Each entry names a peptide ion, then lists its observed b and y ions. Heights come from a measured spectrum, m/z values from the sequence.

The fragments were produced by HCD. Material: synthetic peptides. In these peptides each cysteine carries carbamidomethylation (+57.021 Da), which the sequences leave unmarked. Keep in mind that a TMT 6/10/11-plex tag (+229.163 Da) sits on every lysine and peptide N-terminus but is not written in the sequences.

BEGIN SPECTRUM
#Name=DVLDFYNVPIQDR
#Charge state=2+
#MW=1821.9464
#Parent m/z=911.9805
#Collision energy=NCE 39
mz|I(rel)|label
175.119|69|y1
290.146|7|y2
345.197|100|b1
418.204|7|y3
444.266|44|b2
531.289|2|y4
557.350|20|b3
628.341|32|y5
672.377|68|b4
727.410|7|y6
819.445|24|b5
841.453|7|y7
982.508|11|b6
1004.516|7|y8
1096.551|22|b7
1151.584|30|y9
1195.620|8|b8
1266.611|8|y10
1379.695|5|y11
1478.764|5|y12
END SPECTRUM

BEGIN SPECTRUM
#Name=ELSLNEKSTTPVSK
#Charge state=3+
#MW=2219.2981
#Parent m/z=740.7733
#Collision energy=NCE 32
mz|I(rel)|label
330.218|6|y4(2+)
359.213|31|b1
376.276|35|y1
463.308|31|y2
472.297|17|b2
559.329|15|b3
636.882|29|b7(2+)
653.411|35|y8(2+)
659.429|100|y4
672.413|11|b4
680.398|25|b8(2+)
717.932|11|y9(2+)
730.922|46|b9(2+)
760.477|25|y5
774.953|17|y10(2+)
781.445|63|b10(2+)
786.456|8|b5
831.496|12|y11(2+)
861.524|14|y6
875.012|21|y12(2+)
879.506|18|b12(2+)
915.498|15|b6
923.022|14|b13(2+)
931.554|27|y13(2+)
948.556|18|y7
END SPECTRUM

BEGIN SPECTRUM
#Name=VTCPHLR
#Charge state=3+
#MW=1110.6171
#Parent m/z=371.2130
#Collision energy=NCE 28
mz|I(rel)|label
175.119|27|y1
213.135|9|y3(2+)
261.661|59|y4(2+)
288.203|56|y2
329.239|31|b1
341.676|5|y5(2+)
392.200|7|y6(2+)
412.718|12|b5(2+)
425.262|59|y3
430.286|72|b2
469.260|2|b6(2+)
522.315|100|y4
590.317|38|b3
682.345|5|y5
783.393|8|y6
END SPECTRUM

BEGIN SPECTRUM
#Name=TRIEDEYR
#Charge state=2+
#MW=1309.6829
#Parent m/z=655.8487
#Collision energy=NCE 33
mz|I(rel)|label
175.119|30|y1
338.182|100|y2
422.740|15|b5(2+)
467.225|59|y3
487.261|7|b6(2+)
487.319|3|b2
568.793|4|b7(2+)
582.252|7|y4
729.446|7|b4
824.378|8|y6
844.473|77|b5
973.515|43|b6
1136.578|10|b7
END SPECTRUM

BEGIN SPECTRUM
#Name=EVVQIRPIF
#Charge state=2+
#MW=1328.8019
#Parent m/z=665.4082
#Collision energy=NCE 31
mz|I(rel)|label
166.086|5|y1
279.170|5|y2
359.213|29|b1
376.223|20|y3
458.281|21|b2
477.800|100|b6(2+)
526.327|5|b7(2+)
532.324|7|y4
557.350|28|b3
582.869|46|b8(2+)
645.408|10|y5
685.408|47|b4
773.467|13|y6
798.492|19|b5
872.535|25|y7
954.593|7|b6
971.604|38|y8
END SPECTRUM

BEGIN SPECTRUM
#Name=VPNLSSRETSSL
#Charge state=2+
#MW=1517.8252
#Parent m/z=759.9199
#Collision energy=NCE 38
mz|I(rel)|label
132.102|2|y1
219.134|6|y2
329.239|99|b1
426.291|1|b2
492.295|5|b7(2+)
540.334|6|b3
556.817|2|b8(2+)
595.804|3|y11(2+)
650.857|2|b10(2+)
653.418|7|b4
692.357|2|y6
694.373|5|b11(2+)
740.450|6|b5
779.389|3|y7
827.482|3|b6
866.421|6|y8
979.505|4|y9
1093.548|5|y10
1190.601|100|y11
END SPECTRUM

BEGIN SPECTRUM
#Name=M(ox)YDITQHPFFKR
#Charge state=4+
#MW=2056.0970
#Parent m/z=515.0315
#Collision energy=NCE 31
mz|I(rel)|label
175.119|5|y1
308.527|1|y5(3+)
340.226|1|y3(2+)
354.213|8|y6(3+)
377.206|7|b1
413.760|3|y4(2+)
430.582|6|y8(3+)
462.287|100|y5(2+)
468.277|11|y9(3+)
530.816|51|y6(2+)
540.269|6|b2
560.974|1|y11(3+)
567.776|3|b7(2+)
594.846|36|y7(2+)
628.336|3|b11(3+)
645.369|52|y8(2+)
655.296|40|b3
701.911|10|y9(2+)
759.425|3|y10(2+)
768.380|15|b4
826.514|1|y4
840.957|2|y11(2+)
869.428|5|b5
923.566|6|y5
997.486|10|b6
END SPECTRUM